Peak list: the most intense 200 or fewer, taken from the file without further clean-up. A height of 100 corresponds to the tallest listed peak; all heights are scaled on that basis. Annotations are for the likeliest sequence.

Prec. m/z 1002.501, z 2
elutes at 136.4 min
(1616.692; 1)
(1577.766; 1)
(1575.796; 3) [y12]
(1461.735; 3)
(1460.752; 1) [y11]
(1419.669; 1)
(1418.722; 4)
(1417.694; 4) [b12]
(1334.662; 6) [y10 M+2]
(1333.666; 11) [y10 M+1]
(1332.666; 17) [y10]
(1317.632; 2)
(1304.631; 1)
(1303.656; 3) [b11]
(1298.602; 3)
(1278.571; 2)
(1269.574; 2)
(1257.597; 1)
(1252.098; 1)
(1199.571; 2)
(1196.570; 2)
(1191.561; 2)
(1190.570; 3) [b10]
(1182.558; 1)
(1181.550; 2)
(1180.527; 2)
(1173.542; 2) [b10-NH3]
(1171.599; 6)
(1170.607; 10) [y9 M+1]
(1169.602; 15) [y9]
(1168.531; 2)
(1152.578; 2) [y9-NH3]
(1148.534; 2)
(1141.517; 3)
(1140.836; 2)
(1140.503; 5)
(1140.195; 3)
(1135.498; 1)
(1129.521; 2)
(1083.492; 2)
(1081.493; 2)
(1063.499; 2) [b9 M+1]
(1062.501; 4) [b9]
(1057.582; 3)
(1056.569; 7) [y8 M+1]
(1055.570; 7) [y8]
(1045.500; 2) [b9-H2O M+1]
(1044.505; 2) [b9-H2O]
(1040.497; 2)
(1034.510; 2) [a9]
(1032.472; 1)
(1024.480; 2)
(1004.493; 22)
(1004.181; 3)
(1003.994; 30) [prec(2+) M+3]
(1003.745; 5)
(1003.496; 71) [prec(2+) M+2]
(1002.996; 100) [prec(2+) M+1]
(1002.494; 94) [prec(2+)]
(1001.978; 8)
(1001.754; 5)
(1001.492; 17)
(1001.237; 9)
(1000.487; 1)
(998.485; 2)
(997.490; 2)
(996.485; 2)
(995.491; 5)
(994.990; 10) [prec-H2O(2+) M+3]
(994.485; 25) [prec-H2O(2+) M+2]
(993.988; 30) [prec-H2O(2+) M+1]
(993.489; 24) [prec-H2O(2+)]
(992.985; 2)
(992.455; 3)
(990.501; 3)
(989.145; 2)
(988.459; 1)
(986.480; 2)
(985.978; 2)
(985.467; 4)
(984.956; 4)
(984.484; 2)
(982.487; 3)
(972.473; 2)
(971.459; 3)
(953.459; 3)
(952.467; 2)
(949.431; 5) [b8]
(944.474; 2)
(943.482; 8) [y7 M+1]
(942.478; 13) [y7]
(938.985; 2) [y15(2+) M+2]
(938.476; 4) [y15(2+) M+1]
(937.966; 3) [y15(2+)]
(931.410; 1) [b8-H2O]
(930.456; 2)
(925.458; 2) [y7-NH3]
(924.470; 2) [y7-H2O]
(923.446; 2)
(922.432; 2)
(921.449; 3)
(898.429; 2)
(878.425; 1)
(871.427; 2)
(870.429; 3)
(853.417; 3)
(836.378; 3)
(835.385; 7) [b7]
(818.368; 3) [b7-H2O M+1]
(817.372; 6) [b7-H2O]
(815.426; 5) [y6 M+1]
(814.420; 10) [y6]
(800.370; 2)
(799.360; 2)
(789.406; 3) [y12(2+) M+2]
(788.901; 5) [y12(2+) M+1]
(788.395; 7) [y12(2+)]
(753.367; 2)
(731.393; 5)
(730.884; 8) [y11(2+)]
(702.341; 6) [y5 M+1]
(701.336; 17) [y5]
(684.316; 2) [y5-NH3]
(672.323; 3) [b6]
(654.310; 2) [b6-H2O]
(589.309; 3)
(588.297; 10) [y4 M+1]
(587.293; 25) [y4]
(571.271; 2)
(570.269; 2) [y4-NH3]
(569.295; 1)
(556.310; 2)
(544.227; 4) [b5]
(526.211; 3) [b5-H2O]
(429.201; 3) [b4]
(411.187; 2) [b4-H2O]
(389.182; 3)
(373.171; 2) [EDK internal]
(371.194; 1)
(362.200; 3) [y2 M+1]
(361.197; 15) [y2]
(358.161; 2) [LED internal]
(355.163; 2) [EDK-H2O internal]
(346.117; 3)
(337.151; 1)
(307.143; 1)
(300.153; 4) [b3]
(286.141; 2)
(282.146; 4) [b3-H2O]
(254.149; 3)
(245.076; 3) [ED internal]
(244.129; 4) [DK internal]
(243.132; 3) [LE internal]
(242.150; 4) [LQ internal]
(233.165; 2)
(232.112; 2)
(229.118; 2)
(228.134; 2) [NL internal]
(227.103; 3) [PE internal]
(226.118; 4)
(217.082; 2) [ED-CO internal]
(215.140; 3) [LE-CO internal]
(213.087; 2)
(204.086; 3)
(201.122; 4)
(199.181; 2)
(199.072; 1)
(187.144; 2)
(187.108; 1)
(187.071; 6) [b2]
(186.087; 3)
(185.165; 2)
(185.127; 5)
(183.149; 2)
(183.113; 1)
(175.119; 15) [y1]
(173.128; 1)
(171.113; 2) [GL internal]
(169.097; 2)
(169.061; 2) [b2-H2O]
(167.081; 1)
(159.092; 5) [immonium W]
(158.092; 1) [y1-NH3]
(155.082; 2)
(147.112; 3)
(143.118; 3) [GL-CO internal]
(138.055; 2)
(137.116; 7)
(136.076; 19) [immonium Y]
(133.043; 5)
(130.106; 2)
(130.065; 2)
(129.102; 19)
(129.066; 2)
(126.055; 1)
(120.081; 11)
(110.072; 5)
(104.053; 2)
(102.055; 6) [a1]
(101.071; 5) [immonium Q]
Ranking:
  EGLEDKYNLQLNPEWR | 0.99
PTMs: none; Calculated mass: 2002.9749 Da; Explained intensity: 68%; Bonds covered: 14 of 15; Source protein: PIH1 domain-containing protein 1 (PIH1D1, Q9NWS0); Residues: 148-163; Taxon: Homo sapiens; Precursor neutral mass: 2002.987 Da; Order not fixed by the main ion series: P13-E14

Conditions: The biological material was derived from Homo sapiens. Experimental condition: material: prostate tissue (FFPE radical prostatectomy); extract: whole cell protein extract, SAX fractionated; method: Super-SILAC spike-in reference, Q Exactive. The peptides result from digestion with trypsin. Fragmentation by HCD.